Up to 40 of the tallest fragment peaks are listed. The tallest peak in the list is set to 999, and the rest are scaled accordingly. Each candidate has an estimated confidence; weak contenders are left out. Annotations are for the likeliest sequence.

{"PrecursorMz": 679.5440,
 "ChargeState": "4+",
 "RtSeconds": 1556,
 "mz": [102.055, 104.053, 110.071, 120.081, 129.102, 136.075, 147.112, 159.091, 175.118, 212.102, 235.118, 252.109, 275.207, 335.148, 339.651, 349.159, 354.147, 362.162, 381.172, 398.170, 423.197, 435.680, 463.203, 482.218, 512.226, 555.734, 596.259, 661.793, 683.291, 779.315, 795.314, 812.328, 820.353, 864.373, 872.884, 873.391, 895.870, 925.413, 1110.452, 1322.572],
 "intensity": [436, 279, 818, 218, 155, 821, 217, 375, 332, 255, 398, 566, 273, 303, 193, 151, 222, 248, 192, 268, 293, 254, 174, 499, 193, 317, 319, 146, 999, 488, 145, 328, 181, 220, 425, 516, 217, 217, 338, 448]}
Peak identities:
175.118 y1
335.148 y2
482.218 y3
596.259 y4
683.291 y5
812.328 y6
925.413 y7
1322.572 y11
661.793 y11++
872.884 y15++
512.226 b4
362.162 b6++
435.680 b7++
895.870 b16++
795.314 y6-NH3
864.373 y15-NH3++
212.102 int NP
235.118 int PH
252.109 int HN
349.159 int PHN
423.197 int PSTH
463.203 int HNPN
102.055 immonium E
104.053 immonium M
110.071 immonium H
120.081 immonium F
136.075 immonium Y
873.391 y15++ M+1
Top candidate: YPHNPNM[Oxidation]TPSTHPNADLESNFC[Carbamidomethyl]R
ID confidence: 0.99
Molecular formula: C114H167N35O39S2 | Precursor mass error: -4.9 ppm | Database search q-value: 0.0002 | Stretches of unproven order: Y1-N4, P5-N6, P9-H12, P13-D16

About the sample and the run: The sample was obtained from Salmo salar. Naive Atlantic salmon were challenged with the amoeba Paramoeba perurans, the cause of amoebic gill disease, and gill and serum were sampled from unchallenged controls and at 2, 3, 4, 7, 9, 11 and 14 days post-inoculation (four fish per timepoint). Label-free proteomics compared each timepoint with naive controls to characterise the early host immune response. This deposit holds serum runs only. Sample conditions: material: blood serum. Enzyme: trypsin. How were the spectra acquired? On Q Exactive, using HCD.